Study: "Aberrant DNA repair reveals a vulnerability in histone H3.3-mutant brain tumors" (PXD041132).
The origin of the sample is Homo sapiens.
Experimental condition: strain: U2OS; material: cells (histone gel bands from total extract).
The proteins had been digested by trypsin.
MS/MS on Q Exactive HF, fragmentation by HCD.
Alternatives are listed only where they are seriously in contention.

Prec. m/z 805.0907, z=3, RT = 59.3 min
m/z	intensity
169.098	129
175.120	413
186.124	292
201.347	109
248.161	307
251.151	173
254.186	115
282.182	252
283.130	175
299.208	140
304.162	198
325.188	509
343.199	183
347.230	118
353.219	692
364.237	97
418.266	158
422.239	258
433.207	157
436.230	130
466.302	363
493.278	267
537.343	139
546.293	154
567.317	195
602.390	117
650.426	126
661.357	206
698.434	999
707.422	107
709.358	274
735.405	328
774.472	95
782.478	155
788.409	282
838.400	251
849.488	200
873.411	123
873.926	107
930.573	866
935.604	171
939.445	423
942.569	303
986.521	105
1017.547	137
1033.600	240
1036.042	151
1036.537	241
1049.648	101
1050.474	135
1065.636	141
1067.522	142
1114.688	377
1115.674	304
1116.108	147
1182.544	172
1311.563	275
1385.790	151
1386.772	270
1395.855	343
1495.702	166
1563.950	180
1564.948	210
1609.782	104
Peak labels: b3-H2O = 325.188, y7 = 939.445, y1 = 175.120, y10 = 1311.563, y5 = 709.358, y6 = 838.400, y16(2+) iso1 = 1036.537, y2 = 304.162, b3 = 343.199, y9 = 1182.544, y11 = 1495.702, y3 = 433.207, y4 = 546.293, y16(2+) = 1036.042, b5-H2O = 537.343, y8-NH3 = 1050.474, b6-H2O = 650.426, y13(2+) = 873.411, y15(2+) = 986.521, int. ILH = 364.237
Peptide: GTK[Propionyl]VILHLK[Propionyl]EDQTEYLEER 0.90
Monoisotopic mass: 2412.2537 Da | Bond coverage: 13 of 18 | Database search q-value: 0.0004 | Neutral mass: 2412.250 Da